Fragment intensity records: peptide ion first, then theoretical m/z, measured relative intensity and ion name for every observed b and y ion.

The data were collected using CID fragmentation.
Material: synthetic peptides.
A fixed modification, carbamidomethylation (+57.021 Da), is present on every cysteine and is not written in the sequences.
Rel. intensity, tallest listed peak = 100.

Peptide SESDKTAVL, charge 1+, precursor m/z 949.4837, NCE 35
304.114	1	b_3
403.255	1	y_4
419.141	3	b_4
531.350	3	y_5
547.236	8	b_5
646.377	4	y_6
648.284	13	b_6
719.321	25	b_7
733.409	5	y_7
818.389	100	b_8
862.452	1	y_8

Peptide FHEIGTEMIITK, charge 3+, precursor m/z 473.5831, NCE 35
147.113	5	y_1
181.126	1	y_3^2
237.668	13	y_4^2
248.160	33	y_2
285.135	10	b_2
292.645	1	b_5^2
303.188	25	y_5^2
343.169	17	b_6^2
361.245	89	y_3
367.709	13	y_6^2
407.690	44	b_7^2
414.177	4	b_3
446.744	6	y_8^2
473.210	1	b_8^2
474.329	39	y_4
527.261	6	b_4
529.752	48	b_9^2
567.807	1	y_10^2
584.283	9	b_5
586.294	27	b_10^2
605.369	100	y_5
636.818	27	b_11^2
685.330	14	b_6
734.412	26	y_6
814.373	18	b_7
835.459	1	y_7
892.481	1	y_8
945.413	8	b_8
1058.498	2	b_9

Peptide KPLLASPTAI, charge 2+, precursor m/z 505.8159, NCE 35
203.139	19	y_2
226.155	5	b_2
262.184	1	b_5^2
304.187	2	y_3
339.239	12	b_3
354.226	1	b_7^2
401.239	37	y_4
404.750	5	b_8^2
440.269	100	b_9^2
452.323	31	b_4
488.271	70	y_5
523.360	70	b_5
559.309	11	y_6
610.392	39	b_6
672.393	5	y_7
707.445	3	b_7
785.477	5	y_8
808.493	48	b_8
879.530	95	b_9
882.529	1	y_9

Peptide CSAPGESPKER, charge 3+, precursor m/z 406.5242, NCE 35
175.119	10	y_1
248.070	13	b_2
265.158	2	y_4^2
304.162	1	y_2
308.674	12	y_5^2
319.107	11	b_3
373.196	3	y_6^2
401.706	6	y_7^2
416.160	1	b_4
432.257	2	y_3
450.233	100	y_8^2
457.705	1	b_9^2
473.181	3	b_5
485.751	76	y_9^2
522.227	9	b_10^2
529.267	14	y_10^2
529.309	14	y_4
602.224	3	b_6
616.341	2	y_5
689.256	1	b_7
745.384	1	y_6
802.405	1	y_7
899.458	1	y_8

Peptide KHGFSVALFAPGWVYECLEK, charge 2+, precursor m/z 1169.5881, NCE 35
389.239	1	y_3
470.251	2	b_4
549.270	8	y_4
557.283	3	b_5
578.319	1	b_11^2
606.830	1	b_12^2
656.352	5	b_6
676.321	1	y_11^2
678.313	5	y_5
699.870	1	b_13^2
727.389	8	b_7
749.404	2	b_14^2
749.855	2	y_12^2
806.397	1	y_13^2
830.935	1	b_15^2
840.473	20	b_8
841.376	23	y_6
891.450	1	y_15^2
895.457	2	b_16^2
940.444	10	y_7
987.541	39	b_9
1008.500	1	y_17^2
1032.014	6	b_18^2
1037.011	1	y_18^2
1058.578	76	b_10
1126.524	6	y_8
1155.631	2	b_11
1183.545	5	y_9
1212.652	2	b_12
1280.598	100	y_10
1351.635	47	y_11
1398.732	7	b_13
1497.800	9	b_14
1498.703	44	y_12
1611.788	16	y_13
1660.863	3	b_15
1682.825	17	y_14
1781.893	3	y_15
1789.906	5	b_16
1868.925	4	y_16
1949.937	1	b_17

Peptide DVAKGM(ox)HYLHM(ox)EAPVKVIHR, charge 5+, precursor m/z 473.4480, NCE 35
175.119	2	y_1
175.448	2	y_4^3
207.621	1	b_4^2
213.135	1	y_3^2
215.103	3	b_2
218.147	1	y_5^3
236.132	1	b_5^2
251.169	1	y_6^3
252.455	1	b_7^3
262.669	4	y_4^2
283.520	1	y_7^3
286.140	1	b_3
306.809	1	b_8^3
307.199	1	y_8^3
312.178	2	y_2
326.716	1	y_5^2
350.214	1	y_9^3
376.250	1	y_6^2
378.179	2	b_7^2
390.190	2	b_10^3
399.225	4	y_10^3
414.235	1	b_4
425.262	11	y_3
439.202	2	b_11^3
459.711	4	b_8^2
482.216	4	b_12^3
482.606	4	y_12^3
505.895	7	b_13^3
516.253	2	b_9^2
524.330	5	y_4
536.961	5	y_13^3
538.246	100	b_14^3
571.269	2	b_15^3
582.647	3	y_14^3
584.782	4	b_10^2
598.334	2	y_10^2
613.968	1	b_16^3
618.292	1	b_6
631.659	1	y_15^3
650.666	6	y_16^3
652.425	2	y_5
658.300	2	b_11^2
666.864	1	y_11^2
684.685	1	b_18^3
693.364	1	y_17^3
722.821	1	b_12^2
723.406	1	y_12^2
730.371	1	b_19^3
750.066	1	y_19^3
751.494	1	y_6
755.350	1	b_7
758.340	2	b_13^2
804.938	1	y_13^2
806.866	1	b_14^2
848.547	1	y_7
856.400	3	b_15^2
919.584	1	y_8
920.448	1	b_16^2
946.985	1	y_15^2
975.495	1	y_16^2
1026.524	1	b_18^2
1031.498	1	b_9
1039.543	1	y_17^2
1168.557	1	b_10
1444.635	1	b_12

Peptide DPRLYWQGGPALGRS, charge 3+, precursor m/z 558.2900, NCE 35
185.098	3	b_3^2
213.087	2	b_2
252.150	1	y_5^2
262.151	4	y_2
300.677	51	y_6^2
319.172	54	y_3
323.171	1	b_5^2
329.188	16	y_7^2
357.698	11	y_8^2
369.188	4	b_3
416.211	23	b_6^2
421.728	18	y_9^2
432.257	28	y_4
480.240	100	b_7^2
482.272	9	b_4
503.294	15	y_5
508.751	33	b_8^2
514.767	45	y_10^2
537.262	80	b_9^2
585.788	3	b_10^2
596.299	4	y_11^2
600.346	81	y_6
621.307	30	b_11^2
645.336	22	b_5
652.841	3	y_12^2
657.368	21	y_7
677.849	94	b_12^2
706.359	8	b_13^2
714.389	87	y_8
730.891	3	y_13^2
779.418	1	y_14^2
784.410	14	b_14^2
831.415	15	b_6
842.448	7	y_9
959.473	12	b_7
1016.495	8	b_8
1028.527	1	y_10
1073.516	20	b_9
1191.591	1	y_11
1241.606	1	b_11
1354.690	1	b_12

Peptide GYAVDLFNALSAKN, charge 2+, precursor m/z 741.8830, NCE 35
221.092	4	b_2
261.156	10	y_2
292.129	18	b_3
332.193	6	y_3
359.198	1	y_7^2
391.198	15	b_4
419.225	34	y_4
489.274	1	y_9^2
506.225	8	b_5
532.309	12	y_5
596.322	3	y_11^2
603.346	10	y_6
619.309	37	b_6
631.841	2	y_12^2
675.856	100	b_13^2
713.372	6	y_13^2
717.389	23	y_7
766.377	34	b_7
864.457	33	y_8
880.420	11	b_8
951.457	15	b_9
977.541	15	y_9
1064.541	71	b_10
1092.568	40	y_10
1151.573	19	b_11
1191.637	11	y_11
1222.610	55	b_12
1262.674	5	y_12
1350.705	4	b_13

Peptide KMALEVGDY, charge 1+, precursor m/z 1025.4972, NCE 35
297.108	1	y_2
331.180	1	b_3
354.130	1	y_3
444.264	8	b_4
453.198	6	y_4
573.307	24	b_5
582.241	2	y_5
672.375	55	b_6
695.325	5	y_6
729.396	17	b_7
766.362	3	y_7
844.423	100	b_8
897.402	5	y_8

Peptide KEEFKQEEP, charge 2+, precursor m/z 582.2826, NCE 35
245.113	2	y_2
258.145	6	b_2
374.156	1	y_3
387.187	15	b_3
389.193	1	y_6^2
395.708	2	b_6^2
460.230	5	b_7^2
502.214	8	y_4
518.235	2	y_8^2
524.751	100	b_8^2
534.256	37	b_4
630.309	5	y_5
662.351	18	b_5
777.378	12	y_6
790.409	5	b_6
906.420	9	y_7
919.452	13	b_7
1035.463	27	y_8
1048.495	37	b_8